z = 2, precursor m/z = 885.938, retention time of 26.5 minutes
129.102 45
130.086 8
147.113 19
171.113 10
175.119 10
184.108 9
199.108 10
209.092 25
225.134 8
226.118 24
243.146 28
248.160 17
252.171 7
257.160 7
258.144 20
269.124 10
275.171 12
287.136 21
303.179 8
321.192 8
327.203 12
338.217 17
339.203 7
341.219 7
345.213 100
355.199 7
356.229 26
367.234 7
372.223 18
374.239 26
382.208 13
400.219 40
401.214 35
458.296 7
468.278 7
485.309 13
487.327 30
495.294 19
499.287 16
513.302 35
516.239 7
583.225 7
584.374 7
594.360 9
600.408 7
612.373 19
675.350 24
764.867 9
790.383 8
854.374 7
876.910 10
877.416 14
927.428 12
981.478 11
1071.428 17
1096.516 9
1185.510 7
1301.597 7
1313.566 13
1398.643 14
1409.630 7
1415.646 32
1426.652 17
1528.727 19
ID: NKLGGTC(cam)LHN(deam)GC(cam)IPTK (prob. 99%)
Modifications: carbamidomethylation on C7, deamidation on N10 and carbamidomethylation on C12
Molecular formula: C73H123N23O24S2
Theoretical neutral mass: 1769.8553 Da
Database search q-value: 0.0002
Protein match: Dihydrolipoyl dehydrogenase (lpdA, A0ABY6I409)
Observed mass: 1769.861 Da
Residues whose order the peaks leave open: N1-K2, T6-L8, G11-C12
Labelled peaks:
y1-18	129.102
y1-17	130.086
y1	147.113
internal-LG	171.113
internal-PT	199.108
b2-18	225.134
b2-17	226.118
b2	243.146
y2	248.160
y3-18	327.203
b3-18	338.217
b3-17	339.203
y3	345.213
b3	356.229
y4	458.296
y6	675.350
y14^2+	764.867
y7	790.383
prec-17^2+	877.416
y8	927.428
b10	1096.516
y11	1301.597
b12	1313.566
b13-17	1409.630
y13	1415.646
b13	1426.652
y14	1528.727

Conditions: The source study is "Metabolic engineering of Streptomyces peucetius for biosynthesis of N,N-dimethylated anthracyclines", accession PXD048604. This sample is of Streptomyces peucetius subsp. caesius origin. Protease for the digest: trypsin. Fragmentation: HCD; instrument: Q Exactive HF.